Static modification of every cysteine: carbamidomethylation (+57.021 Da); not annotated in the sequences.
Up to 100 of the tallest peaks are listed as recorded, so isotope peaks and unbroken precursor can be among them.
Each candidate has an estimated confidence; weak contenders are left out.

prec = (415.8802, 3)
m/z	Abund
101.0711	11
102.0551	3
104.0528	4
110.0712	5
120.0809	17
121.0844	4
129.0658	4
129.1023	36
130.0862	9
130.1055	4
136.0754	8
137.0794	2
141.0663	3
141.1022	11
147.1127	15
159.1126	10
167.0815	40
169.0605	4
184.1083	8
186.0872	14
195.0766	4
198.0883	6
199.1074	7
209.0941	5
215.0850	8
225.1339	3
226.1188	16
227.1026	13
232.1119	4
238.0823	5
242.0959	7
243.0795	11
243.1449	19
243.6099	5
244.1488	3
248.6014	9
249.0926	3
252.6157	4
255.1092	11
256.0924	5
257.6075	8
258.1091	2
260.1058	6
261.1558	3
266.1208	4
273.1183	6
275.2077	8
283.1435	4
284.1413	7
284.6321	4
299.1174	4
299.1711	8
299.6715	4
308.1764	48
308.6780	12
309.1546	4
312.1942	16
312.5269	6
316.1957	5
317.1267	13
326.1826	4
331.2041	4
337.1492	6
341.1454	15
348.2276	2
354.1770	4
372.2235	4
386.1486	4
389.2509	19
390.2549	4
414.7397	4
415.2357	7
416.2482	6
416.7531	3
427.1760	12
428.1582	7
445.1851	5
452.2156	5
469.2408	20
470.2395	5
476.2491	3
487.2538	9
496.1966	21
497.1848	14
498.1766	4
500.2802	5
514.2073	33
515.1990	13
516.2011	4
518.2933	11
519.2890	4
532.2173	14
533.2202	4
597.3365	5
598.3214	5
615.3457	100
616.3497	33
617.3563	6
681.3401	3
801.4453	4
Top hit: QMGQSVPENKK
How sure: secure, 99%
Next best: none
PTMs: none | Precursor mass error: +0.4 ppm | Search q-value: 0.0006 | From protein: Chaperone protein HtpG (htpG, A0AAE7P6Z3) | Residues: 551-561
Fragment assignments: 615.3457 is y_5+, 308.1764 is y_5++, 129.1023 is y_1-H2O+, 514.2073 is b_5-H2O+, 616.3497 is y_5+ 13C, 469.2408 is PENK internal, 389.2509 is y_3+, 243.1449 is NK internal, 147.1127 is y_1+, 341.1454 is PEN internal, 186.0872 is GQ internal, 532.2173 is b_5+, 227.1026 is PE internal, 317.1267 is b_3+, 308.6780 is y_5++ 13C, 427.1760 is b_4-H2O+, 101.0711 is a_1+, 255.1092 is GQS-H2O internal, 518.2933 is y_4+, 243.0795 is b_2-NH3+, 130.0862 is y_1-NH3+, 275.2077 is y_2+, 299.1711 is y_5-H2O++, 242.0959 is b_2-H2O+, 428.1582 is b_4-NH3+, 199.1074 is PE-CO internal, 617.3563 is y_5+ 13C2, 260.1058 is b_2+, 273.1183 is GQS internal, 500.2802 is y_4-H2O+, 445.1851 is b_4+, 597.3365 is y_5-H2O+, 598.3214 is y_5-NH3+, 470.2395 is PENK internal 13C, 209.0941 is PE-H2O internal, 801.4453 is y_7+, 104.0528 is immonium M, 299.6715 is y_5-H2O++ 13C, 533.2202 is b_5+ 13C, 299.1174 is b_3-H2O+, 390.2549 is y_3+ 13C, 372.2235 is y_3-NH3+, 232.1119 is a_2+, 130.1055 is y_1-H2O+ 13C, 244.1488 is NK internal 13C, 102.0551 is immonium E

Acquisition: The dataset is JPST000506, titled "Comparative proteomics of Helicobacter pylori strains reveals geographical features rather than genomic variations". Sample conditions: organism: Helicobacter pylori. The digest was prepared with trypsin.